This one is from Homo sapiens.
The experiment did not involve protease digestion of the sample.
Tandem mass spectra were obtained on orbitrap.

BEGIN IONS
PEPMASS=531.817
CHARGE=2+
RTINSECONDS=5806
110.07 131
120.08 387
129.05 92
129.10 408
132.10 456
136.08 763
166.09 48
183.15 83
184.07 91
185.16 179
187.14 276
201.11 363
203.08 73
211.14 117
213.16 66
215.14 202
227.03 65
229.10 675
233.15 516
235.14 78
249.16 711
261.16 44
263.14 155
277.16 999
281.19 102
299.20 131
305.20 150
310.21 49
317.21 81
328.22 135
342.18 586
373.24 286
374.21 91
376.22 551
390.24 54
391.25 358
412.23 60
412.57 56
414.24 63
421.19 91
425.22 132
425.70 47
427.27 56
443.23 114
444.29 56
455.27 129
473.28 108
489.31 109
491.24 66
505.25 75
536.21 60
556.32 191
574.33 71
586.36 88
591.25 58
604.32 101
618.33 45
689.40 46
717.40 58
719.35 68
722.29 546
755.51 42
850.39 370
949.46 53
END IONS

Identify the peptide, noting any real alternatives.
IYVLPMLTI - high, 99%

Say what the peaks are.
277.16 (b2) | 136.08 (imm. Y) | 249.16 (a2) | 342.18 (int. LPM) | 376.22 (b3) | 233.15 (y2) | 132.10 (y1) | 215.14 (y2-H2O) | 556.32 (y5-H2O) | 328.22 (y3-H2O) | 455.27 (int. LPML) | 443.23 (int. PMLT) | 489.31 (b4) | 473.28 (int. YVLP) | 586.36 (b5) | 574.33 (y5) | 717.40 (b6) | 310.21 (int. VLP) | 689.40 (a6)

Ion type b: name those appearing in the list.
b2, b3, b4, b5 and b6.

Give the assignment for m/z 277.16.
For m/z 277.16, the assignment is b2: the first 2 residues (IY), charge 1+.

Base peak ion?
What appears at m/z 277.16 is b2, namely the first 2 residues (IY), charge 1+.